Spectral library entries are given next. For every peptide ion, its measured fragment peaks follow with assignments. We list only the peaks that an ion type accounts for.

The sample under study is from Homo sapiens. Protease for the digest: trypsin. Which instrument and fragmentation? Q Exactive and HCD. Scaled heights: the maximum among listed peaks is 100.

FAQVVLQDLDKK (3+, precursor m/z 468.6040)
120.081 100 imm(F)
129.103 28 y1-H2O
130.087 8 y1-NH3
191.118 31 a2
199.144 5 VV internal
200.103 19 AQ internal
200.139 15 QV-CO internal
219.114 11 b2
228.134 6 QV internal
244.130 6 DK internal
275.208 24 y2
299.172 8 AQV internal
347.173 14 b3
430.249 7 y7(2+)
446.241 11 b4
527.298 6 b5-H2O
545.309 7 b5
584.344 7 y10-H2O(2+)
584.840 13 y10-NH3(2+)
618.343 18 y5
729.377 8 y6-NH3
746.402 14 y6
859.485 14 y7
958.560 15 y8
Match probability: 99%